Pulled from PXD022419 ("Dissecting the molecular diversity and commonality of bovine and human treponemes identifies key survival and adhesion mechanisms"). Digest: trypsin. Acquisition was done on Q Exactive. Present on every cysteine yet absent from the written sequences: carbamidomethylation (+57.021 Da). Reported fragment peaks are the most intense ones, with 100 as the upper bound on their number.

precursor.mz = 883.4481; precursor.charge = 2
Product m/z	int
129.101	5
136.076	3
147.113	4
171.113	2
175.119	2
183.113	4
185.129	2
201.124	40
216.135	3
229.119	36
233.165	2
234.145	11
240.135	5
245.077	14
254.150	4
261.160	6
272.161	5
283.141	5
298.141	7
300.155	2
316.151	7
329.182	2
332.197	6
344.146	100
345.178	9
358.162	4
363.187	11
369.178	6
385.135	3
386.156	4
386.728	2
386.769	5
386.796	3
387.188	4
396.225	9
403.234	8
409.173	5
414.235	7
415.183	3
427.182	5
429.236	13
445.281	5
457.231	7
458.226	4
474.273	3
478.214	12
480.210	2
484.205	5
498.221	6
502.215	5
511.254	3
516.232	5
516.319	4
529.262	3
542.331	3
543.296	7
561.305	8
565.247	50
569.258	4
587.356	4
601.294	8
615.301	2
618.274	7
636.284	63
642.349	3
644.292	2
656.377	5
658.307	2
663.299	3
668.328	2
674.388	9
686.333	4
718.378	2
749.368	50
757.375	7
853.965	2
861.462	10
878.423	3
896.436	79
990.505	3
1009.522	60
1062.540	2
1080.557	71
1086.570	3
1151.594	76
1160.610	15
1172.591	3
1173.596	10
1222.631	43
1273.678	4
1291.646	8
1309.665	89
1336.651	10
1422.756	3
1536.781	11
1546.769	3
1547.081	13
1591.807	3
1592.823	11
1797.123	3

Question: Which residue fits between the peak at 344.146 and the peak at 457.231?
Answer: Peak-to-peak difference 113.085; matches leucine or isoleucine (L/I), residue mass 113.084.

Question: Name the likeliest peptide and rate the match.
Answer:
- VEDISAAALFLASDESK: 99%

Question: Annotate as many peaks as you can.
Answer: y(1) 147.113, y(2) 234.145, y(3) 363.187, y(4) 478.214, y(5) 565.247, y(6) 636.284, y(7) 749.368, y(8) 896.436, y(9) 1009.522, y(10) 1080.557, y(11) 1151.594, y(12) 1222.631, y(13) 1309.665, y(14) 1422.756, b(2) 229.119, b(3) 344.146, b(4) 457.231, b(6) 615.301, b(7) 686.333, b(8) 757.375, y(1)-H2O 129.101, y(2)-H2O 216.135, y(3)-H2O 345.178, y(6)-H2O 618.274, y(8)-H2O 878.423, y(10)-H2O 1062.540, y(13)-H2O 1291.646, b(7)-H2O 668.328, a(2) 201.124, a(3) 316.151, a(4) 429.236, internal-AL 185.129, internal-LF-CO 233.165, internal-ED 245.077, internal-ISA-H2O 254.150, internal-LF 261.160, internal-ISA 272.161, internal-ALF 332.197, internal-EDI 358.162, internal-DISA 387.188, internal-AALF 403.234, internal-ALFL 445.281

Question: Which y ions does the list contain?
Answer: y1, y2, y3, y4, y5, y6, y7, y8, y9, y10, y11, y12, y13 and y14.

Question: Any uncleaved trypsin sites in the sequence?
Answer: Zero.

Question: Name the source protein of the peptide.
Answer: Oxidoreductase, short chain dehydrogenase/reductase family protein (FUT82_04375, A0A0B7GW07, Treponema phagedenis), residues 221 to 237.

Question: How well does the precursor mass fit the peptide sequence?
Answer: The error is +2.0 ppm relative to the theoretical m/z of 883.4464.